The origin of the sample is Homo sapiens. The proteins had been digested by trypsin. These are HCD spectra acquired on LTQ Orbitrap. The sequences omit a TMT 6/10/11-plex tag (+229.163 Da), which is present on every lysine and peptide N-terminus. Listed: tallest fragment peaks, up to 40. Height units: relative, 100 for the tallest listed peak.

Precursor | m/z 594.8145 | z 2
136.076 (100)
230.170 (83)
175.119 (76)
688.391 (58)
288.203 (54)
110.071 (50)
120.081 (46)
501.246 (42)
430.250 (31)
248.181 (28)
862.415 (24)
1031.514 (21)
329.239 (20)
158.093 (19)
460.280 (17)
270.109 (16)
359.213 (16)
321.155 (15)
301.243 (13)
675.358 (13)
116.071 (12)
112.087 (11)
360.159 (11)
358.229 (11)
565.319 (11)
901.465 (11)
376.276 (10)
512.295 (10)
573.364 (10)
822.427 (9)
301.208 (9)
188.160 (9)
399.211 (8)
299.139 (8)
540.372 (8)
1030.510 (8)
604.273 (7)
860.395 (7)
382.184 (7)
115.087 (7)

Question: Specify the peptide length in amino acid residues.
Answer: 7 residues long.

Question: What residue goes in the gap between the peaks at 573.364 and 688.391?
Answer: Between the peaks lies a gap of 115.027, matching aspartate (D), for which the residue mass is 115.027.

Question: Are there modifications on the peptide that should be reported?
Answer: No modifications to list.

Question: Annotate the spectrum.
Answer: [(175.119, "y(1)"), (501.246, "y(3)"), (860.395, "y(6)"), (329.239, "b(1)"), (460.280, "b(2)"), (573.364, "b(3)"), (688.391, "b(4)"), (158.093, "y(1)-NH3"), (321.155, "y(2)-NH3"), (301.243, "a(1)"), (360.159, "internal-MLD"), (112.087, "imm(R-NH3)"), (136.076, "imm(Y)"), (230.170, "whole tag")]

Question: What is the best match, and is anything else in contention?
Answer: VMLDYYR (fairly high, 90%)